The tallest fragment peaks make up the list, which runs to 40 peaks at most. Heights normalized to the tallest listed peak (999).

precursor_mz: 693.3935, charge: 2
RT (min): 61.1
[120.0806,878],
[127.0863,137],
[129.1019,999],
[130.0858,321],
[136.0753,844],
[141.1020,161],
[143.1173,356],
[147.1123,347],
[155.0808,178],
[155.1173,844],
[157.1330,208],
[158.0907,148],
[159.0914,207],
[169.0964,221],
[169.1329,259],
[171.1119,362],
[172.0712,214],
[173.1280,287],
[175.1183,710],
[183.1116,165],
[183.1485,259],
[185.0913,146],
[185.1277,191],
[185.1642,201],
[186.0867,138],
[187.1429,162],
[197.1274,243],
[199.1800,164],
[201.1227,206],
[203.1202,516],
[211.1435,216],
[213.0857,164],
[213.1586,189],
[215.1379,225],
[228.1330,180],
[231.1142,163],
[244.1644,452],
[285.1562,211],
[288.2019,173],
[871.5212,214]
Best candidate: VMNGLGVAIVSTPK
Conf.: possible
Not ruled out: AAQVRRSGAEALR with an M+1 precursor, unlikely
Different peptides fit this precursor.
Measured neutral mass: 1384.772 Da
Fragment matches, assuming the first: y1 147.11; y2 244.16; y9 871.52; b2 231.11; y1-18 129.10; y1-17 130.09; a2 203.12

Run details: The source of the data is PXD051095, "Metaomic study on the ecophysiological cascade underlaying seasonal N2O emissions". Bead-beating in TEAB/NaDOC/B-PER, TCA precipitation, urea, DTT/IAA, trypsin digestion, HLB SPE; nanoLC C18 150-min gradient on Q Exactive Plus, DDA top10 HCD. Conditions of this sample: organism: wastewater treatment plant microbial community; extract: total protein, tryptic peptides. Digestion of the proteins employed trypsin. The fragmentation method was HCD, and the measurements were made on Q Exactive Plus.